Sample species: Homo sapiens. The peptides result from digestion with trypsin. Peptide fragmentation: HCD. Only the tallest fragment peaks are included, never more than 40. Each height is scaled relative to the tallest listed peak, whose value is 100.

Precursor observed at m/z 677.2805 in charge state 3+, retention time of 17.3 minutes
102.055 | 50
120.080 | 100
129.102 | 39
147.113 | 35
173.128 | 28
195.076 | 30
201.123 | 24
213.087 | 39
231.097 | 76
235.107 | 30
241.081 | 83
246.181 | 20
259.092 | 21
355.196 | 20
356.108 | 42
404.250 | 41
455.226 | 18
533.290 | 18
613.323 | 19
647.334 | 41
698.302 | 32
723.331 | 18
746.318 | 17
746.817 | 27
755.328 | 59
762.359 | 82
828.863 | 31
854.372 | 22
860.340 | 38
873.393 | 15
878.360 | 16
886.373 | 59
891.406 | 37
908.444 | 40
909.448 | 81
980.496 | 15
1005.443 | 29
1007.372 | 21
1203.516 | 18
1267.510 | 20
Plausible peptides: {"EEDFNKDM(ox)NEDNEGTVK": "99%"}
Elemental formula: C81H124N22O37S; Calculated monoisotopic mass: 2028.8218 Da; Precursor mass error: -1.1 ppm; Share of listed intensity explained: 80%; Bond coverage: 14 of 16; Protein match: Dystrophin (DMD, P11532); Location: 1809-1825; Precursor neutral mass: 2028.820 Da
Fragment ions: 147.113 -> y1 +K; 246.181 -> y2 +V; 404.250 -> y4 +GT; 533.290 -> y5 +E; 647.334 -> y6 +N; 762.359 -> y7 +D; 891.406 -> y8 +E; 1005.443 -> y9 +N; 1267.510 -> y11 +DM(ox); 698.302 -> y12(2+) +K; 755.328 -> y13(2+) +N; 828.863 -> y14(2+) +F; 886.373 -> y15(2+) +D; 259.092 -> b2 +EE; 878.360 -> b7; 129.102 -> y1-H2O; 873.393 -> y8-H2O; 1203.516 -> y11-CH4SO; 723.331 -> y13-CH4SO(2+); 746.318 -> y13-H2O(2+); 746.817 -> y13-NH3(2+); 854.372 -> y15-CH4SO(2+); 241.081 -> b2-H2O; 356.108 -> b3-H2O; 860.340 -> b7-H2O; 1007.372 -> b8-H2O; 102.055 -> a1; 231.097 -> a2; 173.128 -> int TV-CO; 201.123 -> int TV; 120.080 -> imm(F)